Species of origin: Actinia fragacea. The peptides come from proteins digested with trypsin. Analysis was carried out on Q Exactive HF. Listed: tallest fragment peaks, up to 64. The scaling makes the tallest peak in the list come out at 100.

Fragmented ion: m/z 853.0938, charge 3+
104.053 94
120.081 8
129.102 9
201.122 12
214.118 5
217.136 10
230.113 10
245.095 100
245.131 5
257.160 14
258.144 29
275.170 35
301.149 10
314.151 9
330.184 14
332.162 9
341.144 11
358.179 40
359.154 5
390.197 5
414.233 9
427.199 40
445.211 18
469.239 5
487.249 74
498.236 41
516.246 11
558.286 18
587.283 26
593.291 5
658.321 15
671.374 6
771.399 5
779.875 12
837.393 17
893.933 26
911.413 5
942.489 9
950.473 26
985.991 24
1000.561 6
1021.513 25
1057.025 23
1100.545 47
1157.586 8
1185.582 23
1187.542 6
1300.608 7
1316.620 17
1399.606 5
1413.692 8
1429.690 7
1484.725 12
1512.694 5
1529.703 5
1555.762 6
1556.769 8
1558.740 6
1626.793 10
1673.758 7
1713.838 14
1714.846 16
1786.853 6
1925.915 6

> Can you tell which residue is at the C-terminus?
K, that is, lysine.

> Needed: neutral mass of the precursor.
2556.260 Da = 3 × (m/z − 1.00728).

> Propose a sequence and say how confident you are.
* [Acetyl]-AMLSAAALLDELMGADRDLAPDQK: 0.99

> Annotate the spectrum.
- 104.053: immonium M
- 129.102: y_1-H2O
- 201.122: int. LS
- 214.118: int. AAA
- 217.136: int. ML-CO
- 230.113: int. SAA
- 245.095: b_2
- 245.131: int. ML
- 257.160: y_2-H2O
- 258.144: y_2-NH3
- 275.170: y_2
- 301.149: int. SAAA
- 314.151: int. MLS-H2O
- 330.184: a_3
- 332.162: int. MLS
- 341.144: int. PDQ
- 358.179: b_3
- 390.197: y_3
- 427.199: b_4-H2O
- 445.211: b_4
- 469.239: y_4-H2O
- 487.249: y_4
- 498.236: b_5-H2O
- 516.246: b_5
- 558.286: y_5
- 587.283: b_6
- 593.291: y_11^2
- 658.321: b_7
- 671.374: y_6
- 771.399: b_8
- 779.875: y_14^2
- 837.393: y_15^2
- 893.933: y_16^2
- 942.489: y_8
- 950.473: y_17^2
- 985.991: y_18^2
- 1021.513: y_19^2
- 1057.025: y_20^2
- 1100.545: y_21^2
- 1185.582: y_11
- 1316.620: y_12
- 1429.690: b_14
- 1558.740: y_14
- 1673.758: y_15
- 1786.853: y_16

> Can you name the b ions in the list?
b2, b3, b4, b5, b6, b7, b8 and b14.

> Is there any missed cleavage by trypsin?
1 missed, following R17.

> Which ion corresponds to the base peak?
Assignment for m/z 245.095: b_2, i.e. the first 2 residues (AM), charge 1+.

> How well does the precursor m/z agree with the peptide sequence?
The theoretical m/z is 853.0927, which gives an error of +1.2 ppm.